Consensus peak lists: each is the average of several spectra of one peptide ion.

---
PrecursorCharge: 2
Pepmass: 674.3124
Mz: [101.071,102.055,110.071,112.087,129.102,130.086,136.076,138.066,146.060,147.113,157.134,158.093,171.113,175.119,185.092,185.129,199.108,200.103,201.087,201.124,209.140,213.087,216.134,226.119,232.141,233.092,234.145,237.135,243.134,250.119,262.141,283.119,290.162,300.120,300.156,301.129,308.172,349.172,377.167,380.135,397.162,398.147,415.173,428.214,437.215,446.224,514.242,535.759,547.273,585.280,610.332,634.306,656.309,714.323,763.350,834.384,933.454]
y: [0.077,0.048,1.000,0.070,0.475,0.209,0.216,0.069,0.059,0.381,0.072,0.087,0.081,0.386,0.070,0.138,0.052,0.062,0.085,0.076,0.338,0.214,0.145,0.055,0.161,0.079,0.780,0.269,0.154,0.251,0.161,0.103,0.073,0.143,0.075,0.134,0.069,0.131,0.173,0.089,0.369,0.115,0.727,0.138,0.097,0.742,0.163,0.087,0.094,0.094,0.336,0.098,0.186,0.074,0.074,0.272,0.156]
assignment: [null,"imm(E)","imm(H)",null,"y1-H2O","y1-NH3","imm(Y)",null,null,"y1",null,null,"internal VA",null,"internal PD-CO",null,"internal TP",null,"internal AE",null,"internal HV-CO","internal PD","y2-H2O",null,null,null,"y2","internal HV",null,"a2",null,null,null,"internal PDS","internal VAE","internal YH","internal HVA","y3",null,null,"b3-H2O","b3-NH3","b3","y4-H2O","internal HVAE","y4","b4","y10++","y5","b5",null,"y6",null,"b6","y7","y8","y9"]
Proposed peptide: NYHVAESTPDSK
Confidence in the match: 0.99
Alternative assignments: none
Chemical formula: C57H86N16O22; Monoisotopic mass: 1346.6103 Da; Explained intensity: 76%; From protein: Ribosomal RNA large subunit methyltransferase K/L (rlmL, P75864); Location: 376-387; Taxon: Escherichia coli

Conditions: Derived from Escherichia coli. Fragmentation mode: HCD.